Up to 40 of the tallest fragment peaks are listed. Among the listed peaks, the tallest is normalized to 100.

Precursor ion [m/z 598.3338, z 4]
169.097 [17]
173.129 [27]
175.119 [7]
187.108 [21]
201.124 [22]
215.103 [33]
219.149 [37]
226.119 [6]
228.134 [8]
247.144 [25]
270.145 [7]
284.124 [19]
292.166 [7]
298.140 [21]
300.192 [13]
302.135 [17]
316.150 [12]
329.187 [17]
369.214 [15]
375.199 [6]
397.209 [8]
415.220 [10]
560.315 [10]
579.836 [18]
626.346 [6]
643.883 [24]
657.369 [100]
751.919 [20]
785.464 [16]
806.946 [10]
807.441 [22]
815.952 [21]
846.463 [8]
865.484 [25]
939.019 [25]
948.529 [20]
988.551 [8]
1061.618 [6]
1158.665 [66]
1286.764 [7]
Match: VDSLVFVQTDKPIYKPGQTVR [secure]
Mods: none | Theoretical neutral mass: 2389.3005 Da | Error: +2.3 ppm | Explained intensity: 92% | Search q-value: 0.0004 | Measured neutral mass: 2389.306 Da | Order taken from the database: V1-D2, T9-D10, G17-V20
Explained peaks:
* 175.119 = y(1)
* 560.315 = y(5)
* 657.369 = y(6)
* 329.187 = y(6)++
* 785.464 = y(7)
* 948.529 = y(8)
* 1061.618 = y(9)
* 1158.665 = y(10)
* 579.836 = y(10)++
* 1286.764 = y(11)
* 643.883 = y(11)++
* 751.919 = y(13)++
* 815.952 = y(14)++
* 865.484 = y(15)++
* 939.019 = y(16)++
* 626.346 = y(16)+++
* 988.551 = y(17)++
* 215.103 = b(2)
* 302.135 = b(3)
* 415.220 = b(4)
* 806.946 = y(14)-H2O++
* 807.441 = y(14)-NH3++
* 284.124 = b(3)-H2O
* 397.209 = b(4)-H2O
* 187.108 = a(2)
* 173.129 = internal SL-CO
* 201.124 = internal SL
* 219.149 = internal VF-CO
* 228.134 = internal VQ
* 247.144 = internal VF
* 292.166 = internal YK
* 298.140 = internal DSL-H2O
* 300.192 = internal SLV
* 316.150 = internal DSL

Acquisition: Organism(s): Ursus arctos arctos. Recorded for this sample: material: blood plasma (EDTA); extract: 50K MWCO filter permeate. The proteins were cleaved with trypsin. Data were collected with HCD fragmentation on Q Exactive HF.